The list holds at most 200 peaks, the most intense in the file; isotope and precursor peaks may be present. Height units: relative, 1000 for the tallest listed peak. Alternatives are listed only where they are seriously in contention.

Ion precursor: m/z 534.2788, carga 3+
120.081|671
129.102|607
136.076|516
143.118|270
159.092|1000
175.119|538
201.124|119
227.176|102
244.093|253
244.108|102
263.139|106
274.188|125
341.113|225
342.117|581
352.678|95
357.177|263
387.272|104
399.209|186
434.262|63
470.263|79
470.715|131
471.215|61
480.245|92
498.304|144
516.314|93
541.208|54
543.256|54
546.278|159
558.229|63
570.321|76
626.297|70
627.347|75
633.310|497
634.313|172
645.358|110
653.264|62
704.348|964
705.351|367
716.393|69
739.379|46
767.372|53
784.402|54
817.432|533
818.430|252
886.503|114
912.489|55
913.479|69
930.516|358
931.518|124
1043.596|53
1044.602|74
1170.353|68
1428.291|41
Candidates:
  AGWNELLIASFSHR	0.99
Elemental formula: C73H109N21O20 | Precursor mass error: -0.8 ppm | Intensity explained: 63% | Bonds covered: 8 of 13 | Stretches of unproven order: A1-E5, S12-H13
Identified fragments: 120.081 [imm(F)] | 159.092 [imm(W)] | 175.119 [y1] | 227.176 [int. LL] | 244.093 [int. NE] | 244.108 [int. GW] | 352.678 [y6^2] | 357.177 [int. NEL] | 399.209 [y3] | 470.263 [int. NELL] | 541.208 [b5-NH3] | 543.256 [int. WNEL] | 546.278 [y4] | 558.229 [b5] | 633.310 [y5] | 634.313 [y5 M+1] | 704.348 [y6] | 705.351 [y6 M+1] | 767.372 [b7-NH3] | 784.402 [b7] | 817.432 [y7] | 818.430 [y7 M+1] | 930.516 [y8] | 931.518 [y8 M+1] | 1043.596 [y9]

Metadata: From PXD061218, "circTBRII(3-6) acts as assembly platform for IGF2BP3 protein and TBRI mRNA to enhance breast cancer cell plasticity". Biological source: Homo sapiens. RNA pull-down with biotinylated probes and streptavidin beads from MDA-MB-231 lysate; on-bead trypsin digestion; nano C18 LC-MS/MS (120 min gradient) on Orbitrap Exploris 480, data-dependent top 20 HCD. The sample: strain: MDA-MB-231; material: cell lysate; extract: RNA pull-down with biotinylated antisense probe, on-bead tryptic digest. Proteins were subjected to digestion with trypsin. The instrument was Orbitrap Exploris 480, and the fragmentation method was HCD.